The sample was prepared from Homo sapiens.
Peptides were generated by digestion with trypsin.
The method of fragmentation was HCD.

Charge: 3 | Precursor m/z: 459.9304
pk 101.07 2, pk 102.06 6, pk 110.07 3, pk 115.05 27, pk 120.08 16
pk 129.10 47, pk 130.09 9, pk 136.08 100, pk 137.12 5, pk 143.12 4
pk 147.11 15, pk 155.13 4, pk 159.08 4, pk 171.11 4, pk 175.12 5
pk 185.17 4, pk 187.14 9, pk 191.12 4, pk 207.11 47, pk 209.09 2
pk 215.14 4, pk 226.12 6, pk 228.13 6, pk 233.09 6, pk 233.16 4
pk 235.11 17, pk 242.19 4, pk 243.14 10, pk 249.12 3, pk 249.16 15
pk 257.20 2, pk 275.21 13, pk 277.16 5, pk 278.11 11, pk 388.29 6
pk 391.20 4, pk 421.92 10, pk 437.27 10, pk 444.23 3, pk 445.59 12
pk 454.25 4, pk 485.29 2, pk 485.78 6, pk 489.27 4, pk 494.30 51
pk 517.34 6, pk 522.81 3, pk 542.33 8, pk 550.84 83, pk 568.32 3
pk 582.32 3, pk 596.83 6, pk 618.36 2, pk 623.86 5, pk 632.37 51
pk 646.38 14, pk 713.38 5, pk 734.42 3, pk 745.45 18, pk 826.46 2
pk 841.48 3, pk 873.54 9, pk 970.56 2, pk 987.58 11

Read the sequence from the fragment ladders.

With m/z 459.9304 and charge 3+, the precursor has a neutral mass of 1376.769 Da.

For the y series, read from the C-terminus and start from water plus a proton (19.018):
y1 147.11: +128.09 = K
y2 275.21: +128.10 = K
y3 388.29: +113.08 = L/I
y4 517.34: +129.05 = E
y5 646.38: +129.04 = E
y6 745.45: +99.07 = V
y7 873.54: +128.09 = K
y8 987.58: +114.04 = N
Final y -> MH+: 390.20 = a gap, left open

b ions in order from the N-terminus, measured from a proton (1.007):
b 115.05: +114.04 = a gap consistent with N, or G + G
b 278.11: +163.06 = Y
b 391.20: +113.09 = L/I

Result: [114.04 Da]YLNKVEELKK, incomplete where a mass is shown. Read L as L or I.

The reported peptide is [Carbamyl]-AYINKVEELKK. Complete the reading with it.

[Carbamyl]-A weighs 114.043, for the gap of 114.04.
Peptide mass: 1376.766 Da (calculated).

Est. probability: 99%
Marked peaks: 102.06 = E immonium | 115.05 = b1 | 129.10 = y1-H2O | 130.09 = y1-NH3 | 136.08 = Y immonium | 147.11 = y1 | 228.13 = internal-IN | 242.19 = internal-LK | 243.14 = internal-NK | 249.16 = internal-YI-CO | 257.20 = y2-H2O | 275.21 = y2 | 277.16 = internal-YI | 278.11 = b2 | 388.29 = y3 | 391.20 = b3 | 421.92 = y10 3+ | 437.27 = y7 2+ | 454.25 = precursor-NH3 3+ | 485.29 = y8-H2O 2+ | 485.78 = y8-NH3 2+ | 494.30 = y8 2+ | 517.34 = y4 | 542.33 = y9-NH3 2+ | 550.84 = y9 2+ | 623.86 = y10-NH3 2+ | 632.37 = y10 2+ | 646.38 = y5 | 745.45 = y6 | 873.54 = y7 | 970.56 = y8-NH3 | 987.58 = y8